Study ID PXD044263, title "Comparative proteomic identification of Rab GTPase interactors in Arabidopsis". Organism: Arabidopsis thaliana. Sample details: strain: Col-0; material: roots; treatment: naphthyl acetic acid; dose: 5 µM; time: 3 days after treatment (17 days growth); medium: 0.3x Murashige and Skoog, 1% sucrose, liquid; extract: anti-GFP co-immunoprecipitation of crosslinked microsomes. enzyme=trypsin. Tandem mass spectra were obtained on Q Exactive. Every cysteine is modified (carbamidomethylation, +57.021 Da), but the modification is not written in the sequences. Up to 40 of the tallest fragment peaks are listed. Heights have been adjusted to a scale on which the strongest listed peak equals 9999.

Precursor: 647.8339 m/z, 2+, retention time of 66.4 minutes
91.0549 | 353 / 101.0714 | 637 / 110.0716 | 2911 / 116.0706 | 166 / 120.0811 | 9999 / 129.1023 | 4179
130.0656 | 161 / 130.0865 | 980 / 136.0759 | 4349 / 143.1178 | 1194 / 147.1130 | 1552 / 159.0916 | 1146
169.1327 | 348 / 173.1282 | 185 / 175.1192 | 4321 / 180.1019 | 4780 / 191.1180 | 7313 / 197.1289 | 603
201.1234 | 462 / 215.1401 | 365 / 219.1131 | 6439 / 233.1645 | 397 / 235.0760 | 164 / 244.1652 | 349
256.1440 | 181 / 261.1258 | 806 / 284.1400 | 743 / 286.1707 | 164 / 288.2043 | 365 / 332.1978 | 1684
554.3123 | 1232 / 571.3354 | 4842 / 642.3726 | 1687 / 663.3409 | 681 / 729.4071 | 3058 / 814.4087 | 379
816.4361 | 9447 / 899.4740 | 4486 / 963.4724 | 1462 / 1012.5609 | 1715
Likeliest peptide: AFLM(ox)SSAPWIR
P(correct): 99%
Formula: C60H91N15O15S; Intensity explained: 71%; Backbone bonds with an ion: 8 of 10; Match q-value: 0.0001; Observed mass: 1293.653 Da
Marked peaks: 120.0811: immonium F, 159.0916: immonium W, 175.1192: y1, 191.1180: a2, 219.1131: b2, 235.0760: int(M(ox)S), 256.1440: int(PW-CO), 261.1258: int(LM(ox)), 284.1400: int(PW), 288.2043: y2, 332.1978: b3, 554.3123: y4-NH3, 571.3354: y4, 642.3726: y5, 729.4071: y6, 816.4361: y7, 899.4740: y8-CH4SO, 963.4724: y8, 1012.5609: y9-CH4SO